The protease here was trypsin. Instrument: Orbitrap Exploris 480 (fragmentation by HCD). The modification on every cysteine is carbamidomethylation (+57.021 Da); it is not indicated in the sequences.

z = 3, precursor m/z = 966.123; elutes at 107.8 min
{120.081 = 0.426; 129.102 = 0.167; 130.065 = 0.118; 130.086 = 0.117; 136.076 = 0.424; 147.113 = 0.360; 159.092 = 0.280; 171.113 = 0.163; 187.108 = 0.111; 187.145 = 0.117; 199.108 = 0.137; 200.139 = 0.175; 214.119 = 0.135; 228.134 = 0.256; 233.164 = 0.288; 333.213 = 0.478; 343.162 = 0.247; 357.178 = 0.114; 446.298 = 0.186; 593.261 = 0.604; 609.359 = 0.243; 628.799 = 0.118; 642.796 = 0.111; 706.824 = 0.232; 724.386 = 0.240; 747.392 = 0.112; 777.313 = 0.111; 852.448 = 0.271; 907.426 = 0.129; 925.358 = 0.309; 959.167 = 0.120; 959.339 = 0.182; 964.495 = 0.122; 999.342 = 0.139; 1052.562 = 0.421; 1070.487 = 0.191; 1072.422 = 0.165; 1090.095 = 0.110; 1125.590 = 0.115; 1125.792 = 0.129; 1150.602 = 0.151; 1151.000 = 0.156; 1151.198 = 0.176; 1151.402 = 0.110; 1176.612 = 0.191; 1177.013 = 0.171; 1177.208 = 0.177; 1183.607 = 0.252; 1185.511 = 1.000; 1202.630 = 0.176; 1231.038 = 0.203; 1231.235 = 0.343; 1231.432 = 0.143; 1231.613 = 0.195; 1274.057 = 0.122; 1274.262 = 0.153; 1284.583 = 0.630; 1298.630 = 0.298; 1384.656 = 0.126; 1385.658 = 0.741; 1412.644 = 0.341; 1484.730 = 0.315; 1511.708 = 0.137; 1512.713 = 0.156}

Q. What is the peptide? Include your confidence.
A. LFGRWSCYDVQVSDMSLQDYISVK
P(correct): 99%
Runners-up: n/a

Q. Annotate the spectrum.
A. {"120.081": "immonium F", "129.102": "y1-H2O", "130.086": "y1-NH3", "136.076": "immonium Y", "147.113": "y1", "159.092": "immonium W", "187.108": "internal VS", "200.139": "internal VQ-CO", "228.134": "internal VQ", "233.164": "a2", "333.213": "y3", "343.162": "internal DVQ", "357.178": "internal LQD", "446.298": "y4", "593.261": "b9++", "609.359": "y5", "642.796": "b10++", "706.824": "b11++", "724.386": "y6", "747.392": "b6", "852.448": "y7", "907.426": "b7", "1052.562": "y9", "1070.487": "b8", "1183.607": "y10", "1185.511": "b9", "1274.057": "b21-NH3++", "1284.583": "b10", "1298.630": "y11", "1385.658": "y12", "1412.644": "b11", "1484.730": "y13", "1511.708": "b12", "1512.713": "b12 M+1"}

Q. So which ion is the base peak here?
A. The signal at m/z 1185.511 is annotated b9: the first 9 residues (LFGRWSCYD), charge 1+.

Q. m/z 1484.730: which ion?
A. The ion y13 accounts for m/z 1484.730: the last 13 residues (VSDMSLQDYISVK), charge 1+.

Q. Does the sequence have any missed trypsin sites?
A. Yes; the enzyme missed 1, after R4.

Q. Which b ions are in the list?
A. b6, b7, b8, b9, b10, b11 and b12.